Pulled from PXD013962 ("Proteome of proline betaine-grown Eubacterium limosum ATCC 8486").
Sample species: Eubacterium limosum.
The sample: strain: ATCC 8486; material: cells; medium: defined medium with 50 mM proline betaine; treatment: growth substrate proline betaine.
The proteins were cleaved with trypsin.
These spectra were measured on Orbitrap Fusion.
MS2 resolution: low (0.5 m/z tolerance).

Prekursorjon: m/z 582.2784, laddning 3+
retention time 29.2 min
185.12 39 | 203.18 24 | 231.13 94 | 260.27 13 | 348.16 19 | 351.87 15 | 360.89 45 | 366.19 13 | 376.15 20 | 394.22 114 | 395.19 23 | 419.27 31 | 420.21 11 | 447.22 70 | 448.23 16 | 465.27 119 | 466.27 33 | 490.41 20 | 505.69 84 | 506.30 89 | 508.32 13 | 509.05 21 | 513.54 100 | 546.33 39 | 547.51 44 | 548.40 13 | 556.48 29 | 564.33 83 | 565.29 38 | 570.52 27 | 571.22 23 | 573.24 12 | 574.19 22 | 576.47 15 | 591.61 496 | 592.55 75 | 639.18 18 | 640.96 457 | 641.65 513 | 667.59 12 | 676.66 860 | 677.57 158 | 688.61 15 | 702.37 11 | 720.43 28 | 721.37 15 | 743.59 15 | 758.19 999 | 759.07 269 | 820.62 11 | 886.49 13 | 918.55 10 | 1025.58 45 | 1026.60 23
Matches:
1. DDYAVRPDFYNELK - high, 99%
PTMs: none
Elemental formula: C79H113N19O26
Intensity explained: 70%
Bond coverage: 5 of 13
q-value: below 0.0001
Neutral mass: 1743.813 Da
Order taken from the database: P7-K14
Ions assigned: 758.19 (y(12)++) | 676.66 (y(11)++) | 591.61 (y(9)++) | 640.96 (y(10)++) | 465.27 (b(4)) | 394.22 (b(3)) | 513.54 (y(8)++) | 231.13 (b(2)) | 505.69 (y(12)+++) | 564.33 (b(5)) | 447.22 (b(4)-H2O) | 360.89 (b(6)++) | 1025.58 (y(8)) | 546.33 (b(5)-H2O) | 565.29 (b(5) isotope) | 466.27 (b(4) isotope) | 720.43 (b(6)) | 203.18 (a(2)) | 1026.60 (y(8) isotope) | 395.19 (b(3) isotope) | 448.23 (b(4)-H2O isotope) | 721.37 (b(6) isotope)